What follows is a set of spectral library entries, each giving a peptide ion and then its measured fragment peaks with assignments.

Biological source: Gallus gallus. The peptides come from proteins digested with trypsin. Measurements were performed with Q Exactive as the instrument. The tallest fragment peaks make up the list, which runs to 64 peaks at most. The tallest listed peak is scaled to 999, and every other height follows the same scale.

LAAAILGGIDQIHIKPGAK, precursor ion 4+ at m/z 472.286
101.078 83
110.072 325 imm(H)
115.075 93
120.081 260
129.098 319
130.078 104
133.061 77
143.106 471
147.113 179 y1
157.133 371 a2
169.109 77
171.114 153 internal-LG
185.130 490 b2
211.144 125
214.121 335
218.150 85 y2
223.155 143 internal-IH-28
226.123 135
228.137 177 internal-LGG
242.160 100
244.098 373
251.150 307 internal-IH
253.192 66
256.165 903 b3
275.171 108 y3
282.181 86
299.208 425 a4
324.225 68
327.203 999 b4
343.162 136 internal-GGID
354.214 101 y4-18
357.175 72 internal-IDQ
369.248 161 internal-AAIL
372.224 922 y4
375.735 215 y7^2+
379.238 111
395.266 106
412.290 221 a5
432.276 81 y8^2+
440.286 305 b5
452.246 77
482.309 69
487.795 172 y9-17^2+
494.237 118 internal-DQIH
496.308 101 y9^2+
500.319 388 y5
545.312 80 y10-17^2+
553.820 708 y10^2+
603.340 61
607.321 86
610.361 128 y11^2+
613.403 276 y6
638.871 187 y12^2+
658.372 102 y13-18^2+
667.383 825 y13^2+
693.368 66
721.364 144
723.928 116 y14^2+
750.462 560 y7
806.451 70
834.444 158
863.547 162 y8
962.533 64
1106.626 80 y10
Probability: 0.99

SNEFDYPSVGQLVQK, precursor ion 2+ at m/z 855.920
101.071 36 imm(Q)
102.055 54 imm(E)
115.063 53
120.081 276 imm(F)
129.092 93
136.076 176 imm(Y)
147.110 104 y1
157.072 90
167.066 32
175.102 45
185.075 153
202.083 430 b2
216.099 35
221.092 31
228.119 42
233.133 51
240.121 36
242.149 56 internal-QL
244.102 103
249.131 39
258.138 121
261.135 47
263.102 42 internal-FD
275.171 84 y2
277.122 45
285.141 49
299.171 65 internal-GQL
303.131 44 a3
314.102 161 b3-17
331.125 368 b3
341.205 61
346.151 35
374.186 162
398.241 46 internal-VGQL
408.177 61
415.162 51
433.171 87
449.168 41
461.166 49 b4-17
469.240 86 internal-PSVGQ
478.241 73
487.323 102 y4
530.189 31
554.328 42
558.182 52
564.291 49
576.208 62
582.318 138
593.219 80 b5
609.217 40
672.407 227 y6
681.394 120
711.261 44
771.472 63 y7
809.455 62
838.382 76
858.507 94 y8
938.537 66 y9-17
955.557 999 y9
1027.544 59
1118.625 192 y10
1233.653 179 y11
1336.702 70
1380.719 86 y12
Probability: 0.99

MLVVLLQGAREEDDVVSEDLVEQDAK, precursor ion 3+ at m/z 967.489
101.079 197
104.053 157 imm(M)
110.072 251
120.081 229
129.102 270 y1-18
136.076 125
147.113 302 y1
175.119 199
185.149 135
199.146 229
201.110 175
212.107 168
217.134 983 a2
218.157 313
223.155 129
230.114 166
245.129 999 b2
312.228 222 internal-LVV
325.187 160
333.175 244 y3
344.197 890 b3
355.124 141
358.188 119
367.136 324
415.275 167 a4
425.300 123
443.260 416 b4
457.285 136
461.234 242 y4
480.221 177
537.319 374
556.351 242 b5
590.278 578 y5
593.304 135
663.334 153
689.346 391 y6
773.308 245
785.399 167 b14^2+
802.424 226 y7
901.362 224
917.467 311 y8
958.954 296
969.484 295
1014.441 267
1030.537 133
1046.504 249 y9
1052.479 323 y19^2+
1108.004 190 y20-17^2+
1116.505 246 y20^2+
1127.534 173
1133.531 991 y10
1139.536 164
1173.060 560 y21^2+
1220.588 150 y22-18^2+
1226.581 267
1229.588 515 y22^2+
1232.599 465 y11
1279.121 457 y23^2+
1292.624 241
1328.653 354 y24^2+
1341.715 365
1454.783 402 b13
1569.803 516 b14
1668.850 166 b15
Probability: 0.99